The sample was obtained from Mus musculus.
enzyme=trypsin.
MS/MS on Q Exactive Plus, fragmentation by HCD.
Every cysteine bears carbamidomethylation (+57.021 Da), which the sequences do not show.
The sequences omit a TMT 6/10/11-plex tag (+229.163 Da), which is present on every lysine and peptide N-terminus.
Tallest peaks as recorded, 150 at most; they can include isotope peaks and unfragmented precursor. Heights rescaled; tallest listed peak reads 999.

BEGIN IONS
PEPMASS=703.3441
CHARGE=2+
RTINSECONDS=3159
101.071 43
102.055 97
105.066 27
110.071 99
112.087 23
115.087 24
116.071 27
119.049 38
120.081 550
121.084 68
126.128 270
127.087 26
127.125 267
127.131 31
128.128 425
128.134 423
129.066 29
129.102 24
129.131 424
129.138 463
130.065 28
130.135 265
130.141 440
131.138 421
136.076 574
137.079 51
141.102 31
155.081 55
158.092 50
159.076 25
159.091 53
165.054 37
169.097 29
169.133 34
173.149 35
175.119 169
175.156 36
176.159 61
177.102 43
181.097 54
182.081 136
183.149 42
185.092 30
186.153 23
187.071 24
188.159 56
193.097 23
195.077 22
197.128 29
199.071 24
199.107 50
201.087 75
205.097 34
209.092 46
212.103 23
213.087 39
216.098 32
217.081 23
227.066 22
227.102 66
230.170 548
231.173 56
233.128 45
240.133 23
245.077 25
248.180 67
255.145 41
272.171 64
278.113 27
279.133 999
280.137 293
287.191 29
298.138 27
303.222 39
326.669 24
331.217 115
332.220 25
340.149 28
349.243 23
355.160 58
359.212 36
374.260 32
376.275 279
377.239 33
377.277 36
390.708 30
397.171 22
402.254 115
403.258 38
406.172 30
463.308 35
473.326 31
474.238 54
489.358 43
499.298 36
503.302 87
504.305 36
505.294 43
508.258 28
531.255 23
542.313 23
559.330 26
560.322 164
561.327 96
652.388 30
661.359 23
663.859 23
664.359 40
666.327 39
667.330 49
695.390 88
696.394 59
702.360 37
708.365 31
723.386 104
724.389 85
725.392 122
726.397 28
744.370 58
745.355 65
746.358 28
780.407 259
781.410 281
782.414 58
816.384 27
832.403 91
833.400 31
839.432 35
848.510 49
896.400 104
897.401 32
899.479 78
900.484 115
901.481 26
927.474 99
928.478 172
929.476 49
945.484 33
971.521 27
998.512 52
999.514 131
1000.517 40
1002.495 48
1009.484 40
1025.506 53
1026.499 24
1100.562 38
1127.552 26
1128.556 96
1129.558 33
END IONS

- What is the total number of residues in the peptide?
  Residue count: 11.

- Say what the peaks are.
  y1: 182.081
y2: 279.133
b1: 331.217
b2: 402.254
b3: 503.302
b4: 560.322
b5: 723.386
b6: 780.407
b7: 927.474
b8: 998.512
b9: 1127.552
b4-H2O: 542.313
a1: 303.222
a2: 374.260
a5: 695.390
a7: 899.479
GYG internal: 278.113
AEP internal: 298.138
imm E: 102.055
imm F: 120.081
imm Y: 136.076
whole tag: 230.170
tag reporter: 126.128
tag reporter: 127.125
tag reporter: 127.131
tag reporter: 128.128
tag reporter: 128.134
tag reporter: 129.131
tag reporter: 129.138
tag reporter: 130.135
tag reporter: 130.141
tag reporter: 131.138
imm F 13C: 121.084
imm Y 13C: 137.079
whole tag 13C: 231.173
y2 13C: 280.137
b1 13C: 332.220
b2 13C: 403.258
b3 13C: 504.305
b4 13C: 561.327
a5 13C: 696.394
b5 13C: 724.389

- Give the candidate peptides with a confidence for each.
  - TATGYGFAEPY (prob. 0.99)

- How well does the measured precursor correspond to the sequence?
  With a calculated m/z of 703.3455, the error comes to -2.0 ppm.

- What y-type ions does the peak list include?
  y1 and y2.